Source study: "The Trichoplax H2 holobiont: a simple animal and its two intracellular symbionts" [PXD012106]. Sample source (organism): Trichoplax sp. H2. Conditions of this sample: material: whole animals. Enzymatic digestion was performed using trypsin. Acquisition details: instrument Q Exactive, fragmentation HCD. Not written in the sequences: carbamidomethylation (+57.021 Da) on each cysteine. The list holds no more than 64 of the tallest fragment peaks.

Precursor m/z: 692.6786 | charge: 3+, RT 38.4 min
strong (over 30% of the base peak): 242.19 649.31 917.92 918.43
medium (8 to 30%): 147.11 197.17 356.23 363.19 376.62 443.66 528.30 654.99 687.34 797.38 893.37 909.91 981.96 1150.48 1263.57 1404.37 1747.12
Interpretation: IKNQSNKIEQEDSAQSEK
How sure: 0.99
Mods: none
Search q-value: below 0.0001
Protein match: GYF domain-containing protein (TRIADDRAFT_28719, B3S4G1)
Order not shown by the fragments: Q4-K7, E11-D12, S13-Q15, S16-E17
Matched peaks: 147.11 [y1] | 242.19 [b2] | 356.23 [b3] | 363.19 [y3] | 528.30 [b9^2] | 649.31 [y6] | 654.99 [y17^3] | 687.34 [y12-H2O^2] | 893.37 [y8] | 917.92 [y16^2] | 918.43 [y16^2 M+1] | 981.96 [y17^2] | 1150.48 [y10] | 1263.57 [y11]